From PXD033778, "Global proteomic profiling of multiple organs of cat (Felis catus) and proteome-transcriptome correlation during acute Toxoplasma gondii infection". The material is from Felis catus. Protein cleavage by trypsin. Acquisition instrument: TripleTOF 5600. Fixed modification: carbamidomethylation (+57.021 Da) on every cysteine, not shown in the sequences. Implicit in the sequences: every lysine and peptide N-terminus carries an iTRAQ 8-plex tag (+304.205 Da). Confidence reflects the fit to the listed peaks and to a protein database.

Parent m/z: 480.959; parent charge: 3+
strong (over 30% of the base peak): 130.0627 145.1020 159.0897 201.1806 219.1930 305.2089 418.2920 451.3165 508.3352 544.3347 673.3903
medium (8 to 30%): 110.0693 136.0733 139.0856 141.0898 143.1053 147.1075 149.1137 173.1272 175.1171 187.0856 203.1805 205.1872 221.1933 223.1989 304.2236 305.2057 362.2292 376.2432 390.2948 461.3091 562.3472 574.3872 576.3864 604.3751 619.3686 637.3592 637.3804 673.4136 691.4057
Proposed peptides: {"IWSLEGK": "99%"}
Modified residues: only the fixed ones
Monoisotopic mass: 1439.8598 Da
Explained intensity: 41%
Bonds covered: 6 of 6
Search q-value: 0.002
Observed mass: 1439.855 Da
Explained peaks: b1 at 418.29 | y2 at 508.34 | immonium W at 159.09 | whole tag at 305.21 | y1 at 451.32 | b3-H2O at 673.39 | b3 at 691.41 | y3 at 637.38 | b2 at 604.38 | y3-H2O at 619.37